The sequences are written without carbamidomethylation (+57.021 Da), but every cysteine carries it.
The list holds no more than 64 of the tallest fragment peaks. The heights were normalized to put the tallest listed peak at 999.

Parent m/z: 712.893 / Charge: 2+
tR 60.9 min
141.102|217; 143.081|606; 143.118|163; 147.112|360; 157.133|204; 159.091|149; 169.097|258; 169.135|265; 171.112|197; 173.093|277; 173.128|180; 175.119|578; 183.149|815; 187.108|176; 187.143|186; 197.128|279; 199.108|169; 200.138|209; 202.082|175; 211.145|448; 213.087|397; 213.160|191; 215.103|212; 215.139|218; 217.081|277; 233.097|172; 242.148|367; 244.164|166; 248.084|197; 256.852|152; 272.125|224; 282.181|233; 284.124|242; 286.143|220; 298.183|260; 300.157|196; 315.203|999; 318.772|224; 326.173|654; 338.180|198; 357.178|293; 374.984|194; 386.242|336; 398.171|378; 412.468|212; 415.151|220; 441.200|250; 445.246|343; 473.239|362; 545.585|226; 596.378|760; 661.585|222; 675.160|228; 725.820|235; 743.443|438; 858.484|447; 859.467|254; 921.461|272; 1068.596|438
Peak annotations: 147.112 y1; 315.203 y3; 386.242 y4; 596.378 y6; 743.443 y7; 858.484 y8; 1068.596 y10; 143.081 b2; 242.148 b3; 357.178 b4; 200.138 y2-H2O; 282.181 int PIA; 326.173 int DPI; 441.200 int DPID; 473.239 int PIDF
Suggested sequence: AAVDPIDFPIAPAK
Estimated confidence: very strong, 99%
PTMs: none; Bond coverage: 9 of 13; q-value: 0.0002; Source protein: acetyl-CoA C-acetyltransferase (MMYC01_200126, A0A150ASQ6); Position in protein: 316-329; Taxon: Madurella mycetomatis; Observed mass: 1423.771 Da; Specificity: one end was not made by the enzyme; Order not shown by the fragments: P5-I6, P9-I10, P12-A13

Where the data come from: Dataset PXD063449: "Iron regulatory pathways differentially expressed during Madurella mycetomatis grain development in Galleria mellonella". Sample source (organism): Madurella mycetomatis. Sample conditions: strain: MM55; material: mycelia; treatment: iron limitation; time: 7 days; medium: iron-deplete yeast nitrogen base with glucose and glutamine, pH 6.5; extract: SDS lysate, FASP tryptic digest. The peptides come from proteins digested with trypsin. Acquisition: HCD on Q Exactive.